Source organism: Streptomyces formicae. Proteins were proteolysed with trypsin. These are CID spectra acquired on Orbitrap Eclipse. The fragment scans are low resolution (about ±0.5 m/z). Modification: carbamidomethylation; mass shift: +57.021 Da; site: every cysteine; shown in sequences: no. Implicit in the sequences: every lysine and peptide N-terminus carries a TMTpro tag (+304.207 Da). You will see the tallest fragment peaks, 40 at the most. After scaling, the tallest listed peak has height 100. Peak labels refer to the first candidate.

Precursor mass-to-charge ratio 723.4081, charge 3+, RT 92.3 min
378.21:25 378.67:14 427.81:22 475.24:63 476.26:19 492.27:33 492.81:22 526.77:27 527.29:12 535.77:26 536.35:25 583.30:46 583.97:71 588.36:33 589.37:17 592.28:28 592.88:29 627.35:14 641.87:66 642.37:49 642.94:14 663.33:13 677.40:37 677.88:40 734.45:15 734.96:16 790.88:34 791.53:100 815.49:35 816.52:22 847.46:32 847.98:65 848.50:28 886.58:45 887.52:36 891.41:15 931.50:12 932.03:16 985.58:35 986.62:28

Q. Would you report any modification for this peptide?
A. No, none.

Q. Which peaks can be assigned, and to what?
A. b4^2 (378.21); b5^2 (427.81); y4 (475.24); y4+i (476.26); b6^2 (492.27); b7^2 (535.77); y5 (588.36); b8^2 (592.28); b3 (627.35); b9^2 (641.87); b10^2 (677.40); b11^2 (734.45); b12^2 (790.88); y7 (815.49); y7+i (816.52); b13^2 (847.98); y8 (886.58); b14^2 (891.41); b15-H2O^2 (931.50); y9 (985.58)

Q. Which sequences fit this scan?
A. NAHQVESLVANLISVNR (very high)

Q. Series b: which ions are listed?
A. b3, b4, b5, b6, b7, b8, b9, b10, b11, b12, b13 and b14.

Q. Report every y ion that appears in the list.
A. y4, y5, y7, y8 and y9.

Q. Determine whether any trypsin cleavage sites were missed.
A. Missed sites: 0.

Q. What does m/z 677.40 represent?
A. m/z 677.40 is due to b10^2, that is, the first 10 residues (NAHQVESLVA), charge 2+.